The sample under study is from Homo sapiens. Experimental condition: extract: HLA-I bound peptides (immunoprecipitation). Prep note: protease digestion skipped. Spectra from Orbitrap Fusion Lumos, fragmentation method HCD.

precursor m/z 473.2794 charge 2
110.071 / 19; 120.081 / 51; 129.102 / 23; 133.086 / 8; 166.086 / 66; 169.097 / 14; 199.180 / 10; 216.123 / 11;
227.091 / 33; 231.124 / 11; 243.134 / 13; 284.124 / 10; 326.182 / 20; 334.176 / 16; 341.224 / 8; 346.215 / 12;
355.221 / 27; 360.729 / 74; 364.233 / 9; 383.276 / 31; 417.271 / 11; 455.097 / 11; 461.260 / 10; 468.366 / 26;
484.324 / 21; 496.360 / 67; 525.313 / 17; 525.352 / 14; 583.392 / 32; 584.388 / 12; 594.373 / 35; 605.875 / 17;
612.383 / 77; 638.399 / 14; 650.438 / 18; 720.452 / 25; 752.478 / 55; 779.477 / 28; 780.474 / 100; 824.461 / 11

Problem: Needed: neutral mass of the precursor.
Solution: Subtract 1.00728 from the m/z and multiply the result by 2: 944.544 Da.

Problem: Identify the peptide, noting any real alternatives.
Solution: LARALSPAF - 99%

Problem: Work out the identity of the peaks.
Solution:
120.081: imm F
166.086: y1
334.176: y3
346.215: b7-H2O^2+
355.221: b7^2+
525.352: b5
584.388: a6
594.373: b6-H2O
612.383: b6
752.478: a8
780.474: b8

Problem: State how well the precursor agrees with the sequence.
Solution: The deviation from the calculated m/z of 473.2795 is -0.1 ppm.

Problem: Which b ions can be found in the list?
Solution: b5, b6, b7 and b8.

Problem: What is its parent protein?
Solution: Nicastrin (NCSTN, Q92542), residues 627 to 635.

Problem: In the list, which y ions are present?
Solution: y1 and y3.